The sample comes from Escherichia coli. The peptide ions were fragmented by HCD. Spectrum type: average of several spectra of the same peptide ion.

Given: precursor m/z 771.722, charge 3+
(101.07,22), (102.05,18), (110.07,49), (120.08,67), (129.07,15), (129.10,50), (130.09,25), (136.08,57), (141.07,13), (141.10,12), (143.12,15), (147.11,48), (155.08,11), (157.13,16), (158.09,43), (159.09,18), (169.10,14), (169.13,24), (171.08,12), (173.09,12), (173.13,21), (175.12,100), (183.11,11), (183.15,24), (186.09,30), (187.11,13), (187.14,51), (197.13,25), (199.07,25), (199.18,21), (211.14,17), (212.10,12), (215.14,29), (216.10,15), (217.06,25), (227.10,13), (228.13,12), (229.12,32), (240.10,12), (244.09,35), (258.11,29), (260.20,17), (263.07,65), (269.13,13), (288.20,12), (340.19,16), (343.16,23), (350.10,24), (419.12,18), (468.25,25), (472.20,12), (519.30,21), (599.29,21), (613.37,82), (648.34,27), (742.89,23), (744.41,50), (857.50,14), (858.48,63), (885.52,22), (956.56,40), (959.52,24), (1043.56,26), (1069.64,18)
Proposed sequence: NATTNSSHGVTSIDAIMPVLER 90%
PTMs: none
Share of listed intensity explained: 24%
Bonds covered: 6 of 21
Protein match: Dihydroorotase (pyrC, P05020)
Position in protein: 108-129
Protein's organism: Escherichia coli
Peak annotations: 102.05 is imm E, 110.07 is imm H, 158.09 is a2, 175.12 is y1, 186.09 is b2, 269.13 is b3-H2O, 613.37 is y5, 744.41 is y6, 857.50 is y7, 1043.56 is y9